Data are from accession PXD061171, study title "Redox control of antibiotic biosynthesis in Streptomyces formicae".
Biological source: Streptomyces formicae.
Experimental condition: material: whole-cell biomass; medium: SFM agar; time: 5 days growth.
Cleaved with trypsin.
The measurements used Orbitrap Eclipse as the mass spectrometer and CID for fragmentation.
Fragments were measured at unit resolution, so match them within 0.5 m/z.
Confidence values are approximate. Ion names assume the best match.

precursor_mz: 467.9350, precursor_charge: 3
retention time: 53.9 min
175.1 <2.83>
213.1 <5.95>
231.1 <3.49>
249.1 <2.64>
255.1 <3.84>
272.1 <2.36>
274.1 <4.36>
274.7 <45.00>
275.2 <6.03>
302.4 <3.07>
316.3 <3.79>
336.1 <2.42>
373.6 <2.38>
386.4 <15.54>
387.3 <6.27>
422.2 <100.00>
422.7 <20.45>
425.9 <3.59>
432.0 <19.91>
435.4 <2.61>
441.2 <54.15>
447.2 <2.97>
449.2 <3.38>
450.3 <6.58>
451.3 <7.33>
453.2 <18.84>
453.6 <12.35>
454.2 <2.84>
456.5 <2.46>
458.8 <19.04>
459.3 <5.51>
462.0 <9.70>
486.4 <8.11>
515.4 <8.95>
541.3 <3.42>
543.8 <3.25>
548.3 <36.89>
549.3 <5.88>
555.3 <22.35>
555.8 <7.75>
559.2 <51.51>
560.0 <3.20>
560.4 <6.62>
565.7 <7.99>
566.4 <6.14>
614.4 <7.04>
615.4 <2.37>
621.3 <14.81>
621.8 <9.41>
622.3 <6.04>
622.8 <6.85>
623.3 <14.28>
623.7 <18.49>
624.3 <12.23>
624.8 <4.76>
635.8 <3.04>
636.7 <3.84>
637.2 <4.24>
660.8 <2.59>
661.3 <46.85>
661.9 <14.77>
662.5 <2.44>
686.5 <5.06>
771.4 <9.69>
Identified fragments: 422.2 -> b5^2+ | 559.2 -> y4 | 386.4 -> y6^2+ | 462.0 -> prec-H2O^3+ | 771.4 -> y6 | 515.4 -> b6^2+ or b2-NH3 | 175.1 -> y1 | 272.1 -> y2
Likeliest peptide: [+304.2071]-RAVPDWTPR - 99%
PTMs: a TMTpro tag on the N-terminus
Formula: C57[13C]7H101N17[15N]2O16
Theoretical neutral mass: 1400.7849 Da
Precursor error: -1.2 ppm
Share of listed intensity explained: 26%
Backbone bonds with an ion: 4 of 8
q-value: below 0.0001
Species: Streptomyces formicae
Observed mass: 1400.783 Da
Order taken from the database: R1-V3, P4-D5, W6-T7